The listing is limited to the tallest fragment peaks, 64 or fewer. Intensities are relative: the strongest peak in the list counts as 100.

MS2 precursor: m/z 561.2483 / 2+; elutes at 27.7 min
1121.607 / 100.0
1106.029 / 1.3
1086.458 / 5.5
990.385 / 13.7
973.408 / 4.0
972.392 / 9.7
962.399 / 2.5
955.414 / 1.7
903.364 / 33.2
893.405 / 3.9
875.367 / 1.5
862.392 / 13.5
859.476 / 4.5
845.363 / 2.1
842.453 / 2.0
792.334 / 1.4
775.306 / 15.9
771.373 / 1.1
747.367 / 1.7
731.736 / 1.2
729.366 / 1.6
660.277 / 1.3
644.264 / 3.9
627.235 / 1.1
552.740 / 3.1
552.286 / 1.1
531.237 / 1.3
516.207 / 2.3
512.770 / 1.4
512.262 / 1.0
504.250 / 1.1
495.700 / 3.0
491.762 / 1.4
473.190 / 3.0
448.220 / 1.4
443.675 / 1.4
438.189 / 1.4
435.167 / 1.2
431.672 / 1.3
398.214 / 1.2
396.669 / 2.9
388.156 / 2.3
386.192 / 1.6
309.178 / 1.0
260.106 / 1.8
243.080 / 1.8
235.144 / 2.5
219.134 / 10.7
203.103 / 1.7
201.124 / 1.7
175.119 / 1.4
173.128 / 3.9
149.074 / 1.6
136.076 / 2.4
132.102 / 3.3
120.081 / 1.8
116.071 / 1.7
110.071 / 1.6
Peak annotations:
- 132.102: y1
- 219.134: y2
- 747.367: y6
- 862.392: y7
- 260.106: b2
- 531.237: b4
- 660.277: b5
- 775.306: b6
- 388.156: b6++
- 903.364: b7
- 990.385: b8
- 495.700: b8++
- 201.124: y2-H2O
- 845.363: y7-NH3
- 243.080: b2-NH3
- 443.675: b7-NH3++
- 972.392: b8-H2O
- 875.367: a7
- 962.399: a8
- 552.740: precursor-NH3++
- 516.207: internal DRED
Interpretation: MQDREDQSI (99%)
Mass error: +0.1 ppm
Bonds covered: 7 of 8
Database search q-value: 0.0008
From protein: Myosin-9 (MYH9, P35579)
Precursor neutral mass: 1120.482 Da
Order not fixed by the main ion series: M1-Q2

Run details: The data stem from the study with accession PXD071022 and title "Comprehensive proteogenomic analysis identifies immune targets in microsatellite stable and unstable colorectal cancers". The sample was sourced from Homo sapiens. Experimental condition: material: primary tumor tissue (colon); clinical group: colorectal adenocarcinoma; extract: HLA class I peptides (W6/32 immunoprecipitation). The experiment did not involve protease digestion of the sample. For these measurements the instrument was Orbitrap Ascend.